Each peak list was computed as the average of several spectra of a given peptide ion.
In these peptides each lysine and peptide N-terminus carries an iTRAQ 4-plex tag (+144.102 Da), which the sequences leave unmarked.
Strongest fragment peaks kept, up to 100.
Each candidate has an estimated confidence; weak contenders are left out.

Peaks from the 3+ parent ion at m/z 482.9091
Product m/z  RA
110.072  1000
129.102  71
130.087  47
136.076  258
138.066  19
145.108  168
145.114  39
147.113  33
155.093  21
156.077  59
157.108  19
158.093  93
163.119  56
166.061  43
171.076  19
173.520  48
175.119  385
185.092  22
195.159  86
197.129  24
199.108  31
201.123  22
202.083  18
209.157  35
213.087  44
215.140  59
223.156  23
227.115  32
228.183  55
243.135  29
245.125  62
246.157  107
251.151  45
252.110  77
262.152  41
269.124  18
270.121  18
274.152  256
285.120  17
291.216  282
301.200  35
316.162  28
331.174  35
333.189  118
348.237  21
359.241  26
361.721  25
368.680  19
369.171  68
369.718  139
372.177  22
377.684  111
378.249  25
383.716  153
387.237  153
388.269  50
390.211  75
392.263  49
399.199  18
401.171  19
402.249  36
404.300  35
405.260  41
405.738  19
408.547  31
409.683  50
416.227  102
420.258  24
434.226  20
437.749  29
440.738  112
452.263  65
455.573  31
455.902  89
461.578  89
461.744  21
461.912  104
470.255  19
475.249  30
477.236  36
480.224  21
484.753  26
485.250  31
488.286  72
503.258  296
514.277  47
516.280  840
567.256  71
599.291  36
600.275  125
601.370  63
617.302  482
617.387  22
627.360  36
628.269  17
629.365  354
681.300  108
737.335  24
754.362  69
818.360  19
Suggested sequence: EIEIHNSM[+15.9949]ASR, very strong
PTMs: oxidation on M8 | Elemental formula: C56[13C]3H99N18[15N]O21S | Theoretical neutral mass: 1445.7055 Da | Residues the ladder does not order: none
Marked peaks:
m/z 110.07: imm H
m/z 145.11: whole tag
m/z 157.11: y1-H2O
m/z 158.09: y1-NH3
m/z 175.12: y1
m/z 202.08: internal-NS
m/z 215.14: internal-IE-CO
m/z 223.16: internal-IH-CO
m/z 243.14: internal-IE
m/z 245.13: y2-NH3
m/z 246.16: a1
m/z 251.15: internal-IH
m/z 252.11: internal-HN
m/z 262.15: y2
m/z 274.15: b1
m/z 316.16: y3-NH3
m/z 333.19: y3
m/z 359.24: a2
m/z 377.68: y7-CH4SO²⁺
m/z 383.72: b5²⁺
m/z 387.24: b2
m/z 401.17: y7-NH3²⁺
m/z 409.68: y7²⁺
m/z 416.23: y4-CH4SO
m/z 440.74: b6²⁺
m/z 461.58: precursor-CH4SO³⁺
m/z 461.91: precursor-CH4SO³⁺ 13C
m/z 475.25: b7-H2O²⁺
m/z 477.24: precursor-NH3³⁺
m/z 480.22: y4
m/z 488.29: a3
m/z 503.26: y5-CH4SO
m/z 516.28: b3
m/z 567.26: y5
m/z 601.37: a4
m/z 617.30: y6-CH4SO
m/z 629.37: b4
m/z 681.30: y6
m/z 754.36: y7-CH4SO
m/z 818.36: y7

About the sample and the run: The sample under study is from Plasmodium falciparum. The spectra were recorded with HCD fragmentation.